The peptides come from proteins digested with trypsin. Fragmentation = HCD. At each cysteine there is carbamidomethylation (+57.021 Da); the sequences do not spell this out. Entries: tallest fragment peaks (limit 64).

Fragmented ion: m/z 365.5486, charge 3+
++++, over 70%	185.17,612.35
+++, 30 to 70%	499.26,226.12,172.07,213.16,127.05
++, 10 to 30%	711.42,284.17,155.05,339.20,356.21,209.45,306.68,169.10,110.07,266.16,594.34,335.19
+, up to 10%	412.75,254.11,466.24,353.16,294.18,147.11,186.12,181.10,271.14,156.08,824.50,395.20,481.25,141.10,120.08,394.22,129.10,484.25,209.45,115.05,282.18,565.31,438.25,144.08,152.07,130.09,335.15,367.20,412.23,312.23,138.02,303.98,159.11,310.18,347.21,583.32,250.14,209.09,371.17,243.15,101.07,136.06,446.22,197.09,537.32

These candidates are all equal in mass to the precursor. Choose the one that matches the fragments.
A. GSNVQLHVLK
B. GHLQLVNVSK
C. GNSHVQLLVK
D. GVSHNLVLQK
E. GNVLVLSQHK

E, namely GNVLVLSQHK. Match counts for b and y ions: 1 for A, 1 for B, 2 for C, 1 for D and 13 for E.

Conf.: 99%
Peak assignments: Imm-Q 101.07 | Imm-H 110.07 | y1-H2O 129.10 | y1-NH3 130.09 | a2 144.08 | y1 147.11 | b2-NH3 155.05 | b2 172.07 | internal-VL-CO 185.17 | internal-VL 213.16 | a3 243.15 | y4²⁺ 250.14 | b3-NH3 254.11 | y2-H2O 266.16 | b3 271.14 | y2 284.17 | y5²⁺ 306.68 | internal-VLV 312.23 | internal-SQH-H2O 335.15 | y6-H2O²⁺ 347.21 | internal-SQH 353.16 | y6²⁺ 356.21 | b4-NH3 367.20 | y3-H2O 394.22 | y3-NH3 395.20 | y3 412.23 | y7²⁺ 412.75 | internal-LSQH 466.24 | y4-H2O 481.25 | y4 499.26 | y5-H2O 594.34 | y5 612.35 | y6 711.42 | y7 824.50